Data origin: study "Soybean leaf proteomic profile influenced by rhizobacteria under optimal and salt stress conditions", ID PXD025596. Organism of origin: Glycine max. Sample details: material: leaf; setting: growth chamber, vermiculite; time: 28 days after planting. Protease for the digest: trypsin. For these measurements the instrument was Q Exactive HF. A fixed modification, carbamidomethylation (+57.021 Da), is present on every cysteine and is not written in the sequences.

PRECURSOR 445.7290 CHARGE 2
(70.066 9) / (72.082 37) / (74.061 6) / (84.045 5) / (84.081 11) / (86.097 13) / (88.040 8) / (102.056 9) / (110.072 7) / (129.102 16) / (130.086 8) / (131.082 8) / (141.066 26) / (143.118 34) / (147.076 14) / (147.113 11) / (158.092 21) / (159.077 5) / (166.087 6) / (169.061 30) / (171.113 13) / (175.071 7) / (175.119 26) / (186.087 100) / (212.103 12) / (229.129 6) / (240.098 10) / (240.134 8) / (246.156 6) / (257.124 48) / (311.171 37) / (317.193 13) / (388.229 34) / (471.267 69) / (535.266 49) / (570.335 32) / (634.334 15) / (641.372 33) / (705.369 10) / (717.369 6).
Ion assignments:
175.12 y1 +R
246.16 y2 +A
317.19 y3 +A
388.23 y4 +A
535.27 y5 +M[Oxidation]
634.33 y6 +V
705.37 y7 +A
186.09 b2 +AN
257.12 b3 +A
471.27 y5-CH4SO
570.34 y6-CH4SO
641.37 y7-CH4SO
169.06 b2-NH3
240.10 b3-NH3
158.09 a2
229.13 a3
143.12 int. AV-CO
171.11 int. AV
72.08 imm V
ID: ANAVM[Oxidation]AAAR (prob. 0.99)
Molecular formula: C35H63N13O12S | Calculated mass: 889.4440 Da | Explained intensity: 72% | Bonds covered: 7 of 8 | From protein: ATP synthase subunit b', chloroplastic (LOC100527009, C6T308) | Location: 137-145 | Measured neutral mass: 889.443 Da | Stretches of unproven order: A1-N2